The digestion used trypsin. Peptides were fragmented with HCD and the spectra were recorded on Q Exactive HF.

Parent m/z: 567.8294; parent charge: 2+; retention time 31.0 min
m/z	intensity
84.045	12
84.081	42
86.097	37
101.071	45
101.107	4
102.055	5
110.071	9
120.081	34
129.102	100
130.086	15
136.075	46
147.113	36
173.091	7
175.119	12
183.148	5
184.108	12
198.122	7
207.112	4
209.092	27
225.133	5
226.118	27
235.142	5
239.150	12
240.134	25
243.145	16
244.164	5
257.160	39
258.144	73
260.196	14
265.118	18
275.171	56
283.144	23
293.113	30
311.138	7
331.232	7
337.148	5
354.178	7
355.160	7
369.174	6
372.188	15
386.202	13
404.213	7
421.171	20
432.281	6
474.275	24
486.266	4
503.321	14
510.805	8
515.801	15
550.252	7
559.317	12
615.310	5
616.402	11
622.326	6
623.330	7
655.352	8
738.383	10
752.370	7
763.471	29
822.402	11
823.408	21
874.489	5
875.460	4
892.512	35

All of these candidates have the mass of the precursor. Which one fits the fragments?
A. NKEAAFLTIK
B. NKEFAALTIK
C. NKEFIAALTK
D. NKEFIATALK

D; NKEFIATALK.

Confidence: confident, 99%
Fragment assignments:
| m/z | ion |
|---|---|
| 129.102 | y1-H2O |
| 84.081 | K-NH3 immonium |
| 86.097 | L/I immonium |
| 147.113 | y1 |
| 892.512 | y8 |
| 120.081 | F immonium |
| 763.471 | y7 |
| 226.118 | b2-NH3 |
| 243.145 | b2 |
| 130.086 | y1-NH3 |
| 372.188 | b3 |
| 503.321 | y5 |
| 260.196 | y2 |
| 84.045 | E-H2O immonium |
| 559.317 | prec-NH3(2+) |
| 616.402 | y6 |
| 510.805 | y9(2+) |
| 355.160 | b3-NH3 |
| 354.178 | b3-H2O |
| 331.232 | y3 |
| 432.281 | y4 |
| 615.310 | b5-NH3 |
| 102.055 | E immonium |
| 225.133 | b2-H2O |
| 101.107 | K immonium |
| 875.460 | b8 |
| 486.266 | b9-NH3(2+) |